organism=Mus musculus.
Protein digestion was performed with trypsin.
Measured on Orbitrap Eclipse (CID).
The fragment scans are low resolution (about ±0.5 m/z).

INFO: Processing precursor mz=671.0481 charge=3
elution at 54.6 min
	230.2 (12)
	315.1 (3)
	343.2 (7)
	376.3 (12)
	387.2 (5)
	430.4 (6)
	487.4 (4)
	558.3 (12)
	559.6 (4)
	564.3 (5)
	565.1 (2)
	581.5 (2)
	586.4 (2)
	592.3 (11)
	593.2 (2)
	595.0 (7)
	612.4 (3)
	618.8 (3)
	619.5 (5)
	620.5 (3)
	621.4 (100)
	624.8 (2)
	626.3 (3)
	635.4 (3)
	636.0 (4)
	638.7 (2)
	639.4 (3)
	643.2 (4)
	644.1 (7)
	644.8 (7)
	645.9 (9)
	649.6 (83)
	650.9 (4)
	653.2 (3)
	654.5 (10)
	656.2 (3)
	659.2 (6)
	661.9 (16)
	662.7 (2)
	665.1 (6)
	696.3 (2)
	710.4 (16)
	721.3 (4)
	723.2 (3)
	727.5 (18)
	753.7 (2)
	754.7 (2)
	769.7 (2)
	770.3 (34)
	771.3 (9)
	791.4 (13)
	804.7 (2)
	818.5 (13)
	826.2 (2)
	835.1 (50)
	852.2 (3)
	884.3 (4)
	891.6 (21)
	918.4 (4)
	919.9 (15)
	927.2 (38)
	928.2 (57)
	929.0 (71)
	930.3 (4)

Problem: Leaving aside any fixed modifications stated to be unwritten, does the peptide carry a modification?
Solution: Yes, as follows: a TMT 6/10/11-plex tag on the N-terminus, a TMT 6/10/11-plex tag on K7 and a TMT 6/10/11-plex tag on K12.

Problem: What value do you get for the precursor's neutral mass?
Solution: Multiplying (m/z − 1.00728) by 3 gives a neutral mass of 2010.122 Da.

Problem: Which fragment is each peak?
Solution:
y1	376.3
y3	592.3
y4	721.3
y5	884.3
y6++	621.4
y8++	727.5
y10++	791.4
y11++	835.1
b1	343.2
b2	430.4
b4	558.3
b6	770.3
b7++	564.3
b8++	645.9
b9++	710.4
b11++	818.5
y3 isotope	593.2
b6 isotope	771.3

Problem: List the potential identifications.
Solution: (+229.16)-ISGAPDK(+229.16)YESEK(+229.16), confident

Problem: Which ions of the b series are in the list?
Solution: b1, b2, b4, b6, b7, b8, b9 and b11.

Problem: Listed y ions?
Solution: y1, y3, y4, y5, y6, y8, y10 and y11.

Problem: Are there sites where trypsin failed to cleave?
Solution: 1, on the C-terminal side of K7.

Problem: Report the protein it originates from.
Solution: Myelin-associated glycoprotein (Mag, P20917), residues 564 to 575.